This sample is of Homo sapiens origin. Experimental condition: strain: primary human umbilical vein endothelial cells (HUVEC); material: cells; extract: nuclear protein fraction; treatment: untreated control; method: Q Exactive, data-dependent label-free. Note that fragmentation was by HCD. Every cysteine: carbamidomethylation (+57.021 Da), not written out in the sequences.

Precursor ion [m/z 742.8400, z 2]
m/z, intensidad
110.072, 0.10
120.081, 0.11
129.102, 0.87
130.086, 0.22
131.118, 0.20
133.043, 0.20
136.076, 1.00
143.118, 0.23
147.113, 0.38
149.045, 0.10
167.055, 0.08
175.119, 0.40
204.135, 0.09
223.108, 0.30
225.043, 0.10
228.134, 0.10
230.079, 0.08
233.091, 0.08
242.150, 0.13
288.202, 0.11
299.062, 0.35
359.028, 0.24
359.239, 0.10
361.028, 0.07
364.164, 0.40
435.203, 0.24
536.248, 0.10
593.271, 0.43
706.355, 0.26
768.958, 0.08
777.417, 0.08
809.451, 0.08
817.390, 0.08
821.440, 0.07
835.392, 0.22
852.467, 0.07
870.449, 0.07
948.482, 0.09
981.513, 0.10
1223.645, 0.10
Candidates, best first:
- YSGN[Deamidated]NIELGTACGK (confidence 55%)
- YSGNN[Deamidated]IELGTACGK (confidence 40%)
Species: Homo sapiens
Fragment ions for the first candidate: 147.113 [y1]; 204.135 [y2]; 364.164 [y3]; 435.203 [y4]; 536.248 [y5]; 593.271 [y6]; 706.355 [y7]; 835.392 [y8]; 948.482 [y9]; 129.102 [y1-H2O]; 130.086 [y1-NH3]; 817.390 [y8-H2O]; 233.091 [b2-H2O]; 223.108 [a2]; 228.134 [internal-NI]; 230.079 [internal-N[Deamidated]N]; 133.043 [immonium C(cam)]; 136.076 [immonium Y]